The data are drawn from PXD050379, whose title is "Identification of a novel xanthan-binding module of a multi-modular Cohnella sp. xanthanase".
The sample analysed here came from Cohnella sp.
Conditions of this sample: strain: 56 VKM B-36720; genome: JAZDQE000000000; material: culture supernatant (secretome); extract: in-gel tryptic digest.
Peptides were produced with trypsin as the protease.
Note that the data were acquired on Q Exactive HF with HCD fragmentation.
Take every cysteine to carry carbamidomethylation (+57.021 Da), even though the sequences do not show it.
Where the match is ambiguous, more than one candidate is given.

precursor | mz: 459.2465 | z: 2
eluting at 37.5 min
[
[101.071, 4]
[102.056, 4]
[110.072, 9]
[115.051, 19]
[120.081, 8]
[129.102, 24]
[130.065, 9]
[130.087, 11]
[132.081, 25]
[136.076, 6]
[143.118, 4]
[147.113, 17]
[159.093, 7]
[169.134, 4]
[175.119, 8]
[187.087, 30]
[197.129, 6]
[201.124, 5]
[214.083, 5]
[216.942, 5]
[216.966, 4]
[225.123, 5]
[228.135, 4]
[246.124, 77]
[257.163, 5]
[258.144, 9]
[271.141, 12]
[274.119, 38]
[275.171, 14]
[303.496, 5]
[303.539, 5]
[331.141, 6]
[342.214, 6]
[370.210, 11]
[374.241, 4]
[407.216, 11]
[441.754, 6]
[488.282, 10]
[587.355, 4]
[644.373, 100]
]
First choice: SWGVNVQK
ID confidence: near certain
Could also be: -
PTMs: none
Calculated monoisotopic mass: 916.4767 Da
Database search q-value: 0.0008
Source protein: Large ribosomal subunit protein bL28 (rpmB, A0ABT6THX8)
Location: 28-35
Observed mass: 916.478 Da
Order taken from the database: S1-W2
Annotation: 644.373 y6 | 246.124 a2 | 274.119 b2 | 129.102 y1-H2O | 147.113 y1 | 275.171 y2 | 271.141 GVN internal | 407.216 y7-NH3 2+ | 130.087 y1-NH3 | 370.210 GVNV internal | 488.282 y4 | 258.144 y2-NH3 | 159.093 immonium W | 331.141 b3 | 257.163 y2-H2O | 587.355 y5 | 228.135 VQ internal | 374.241 y3 | 101.071 immonium Q